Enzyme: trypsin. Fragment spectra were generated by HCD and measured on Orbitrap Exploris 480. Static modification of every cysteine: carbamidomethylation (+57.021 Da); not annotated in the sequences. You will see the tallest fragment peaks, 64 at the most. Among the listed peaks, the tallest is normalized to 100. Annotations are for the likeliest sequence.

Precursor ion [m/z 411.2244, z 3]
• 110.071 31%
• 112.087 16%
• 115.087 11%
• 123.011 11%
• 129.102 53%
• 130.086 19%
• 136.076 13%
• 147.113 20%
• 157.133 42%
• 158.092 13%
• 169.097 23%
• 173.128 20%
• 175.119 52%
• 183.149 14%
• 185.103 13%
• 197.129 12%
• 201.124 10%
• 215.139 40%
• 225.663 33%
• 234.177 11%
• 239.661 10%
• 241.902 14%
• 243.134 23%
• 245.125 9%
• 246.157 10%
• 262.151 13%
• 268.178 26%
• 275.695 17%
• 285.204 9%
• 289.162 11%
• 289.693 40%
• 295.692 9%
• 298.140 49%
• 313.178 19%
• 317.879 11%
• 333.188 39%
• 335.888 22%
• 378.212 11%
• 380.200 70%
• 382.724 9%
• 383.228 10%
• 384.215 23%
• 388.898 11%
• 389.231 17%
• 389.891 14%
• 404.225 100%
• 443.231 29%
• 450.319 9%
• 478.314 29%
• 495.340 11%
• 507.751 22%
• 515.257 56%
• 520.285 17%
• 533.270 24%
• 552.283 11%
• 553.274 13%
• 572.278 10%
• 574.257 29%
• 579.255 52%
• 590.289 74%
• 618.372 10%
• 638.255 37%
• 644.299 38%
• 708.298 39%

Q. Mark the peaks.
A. 175.12 y(1); 262.15 y(2); 333.19 y(3); 404.23 y(4); 533.27 y(5); 590.29 y(6); 552.28 y(10)++; 285.20 b(2); 495.34 b(4); 158.09 y(1)-NH3; 245.13 y(2)-NH3; 515.26 y(5)-H2O; 572.28 y(6)-H2O; 520.29 y(10)-CH4SO++; 268.18 b(2)-NH3; 478.31 b(4)-NH3; 239.66 b(4)-NH3++; 313.18 b(5)-NH3++; 389.89 parent-CH4SO+++; 112.09 Imm-R-NH3

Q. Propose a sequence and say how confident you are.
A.
1. KRPLM[Oxidation]GEAASR (0.99)

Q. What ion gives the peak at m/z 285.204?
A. m/z 285.204: b(2), the first 2 residues (KR), charge 1+.